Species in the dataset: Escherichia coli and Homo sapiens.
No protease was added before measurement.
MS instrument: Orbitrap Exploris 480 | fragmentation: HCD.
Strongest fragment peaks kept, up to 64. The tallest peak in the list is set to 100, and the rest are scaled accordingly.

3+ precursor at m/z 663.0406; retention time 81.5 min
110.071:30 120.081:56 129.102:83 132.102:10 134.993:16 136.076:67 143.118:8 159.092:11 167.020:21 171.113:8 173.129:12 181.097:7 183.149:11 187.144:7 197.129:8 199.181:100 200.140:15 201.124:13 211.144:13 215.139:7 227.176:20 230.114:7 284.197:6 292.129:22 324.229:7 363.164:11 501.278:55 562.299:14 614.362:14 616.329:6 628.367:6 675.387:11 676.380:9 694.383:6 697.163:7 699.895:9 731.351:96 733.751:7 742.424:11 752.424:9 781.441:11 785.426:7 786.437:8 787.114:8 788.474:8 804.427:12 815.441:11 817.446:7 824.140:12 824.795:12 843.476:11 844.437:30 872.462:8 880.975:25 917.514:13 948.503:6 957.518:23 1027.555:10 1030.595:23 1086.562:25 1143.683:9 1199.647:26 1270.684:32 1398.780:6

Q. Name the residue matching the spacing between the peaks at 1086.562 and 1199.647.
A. The peaks are 113.085 apart, matching leucine or isoleucine (L/I) with residue mass 113.084.

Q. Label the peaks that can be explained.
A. 731.35 -> y6, 844.44 -> y7 +I, 957.52 -> y8 +I, 1086.56 -> y9 +E, 1199.65 -> y10 +L, 1270.68 -> y11 +A, 1398.78 -> y12 +K, 699.90 -> y12(2+), 880.98 -> y16(2+), 227.18 -> b2 +LI, 284.20 -> b3 +G, 788.47 -> b8, 1030.60 -> b10 +LE, 1143.68 -> b11 +I, 872.46 -> y16-17(2+), 199.18 -> a2, 143.12 -> internal IG-28, 171.11 -> internal IG, 183.15 -> internal IP-28, 200.14 -> internal AK, 211.14 -> internal IP, 292.13 -> internal GAY, 324.23 -> internal IIP, 363.16 -> internal GAYA, 136.08 -> immonium Y

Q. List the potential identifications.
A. LIGAYAKALEIIPRQLCD
Confidence: 0.99

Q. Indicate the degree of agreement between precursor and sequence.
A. The expected m/z is 663.0397, making the error +1.4 ppm.

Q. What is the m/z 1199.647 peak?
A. m/z: 1199.647 | Ion: y10 | Description: the last 10 residues (LEIIPRQLCD), charge 1+

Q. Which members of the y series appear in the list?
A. y6, y7, y8, y9, y10, y11, y12 and y16.

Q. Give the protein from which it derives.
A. T-complex protein 1 subunit eta (CCT7, Q99832, Homo sapiens), residues 434 to 451.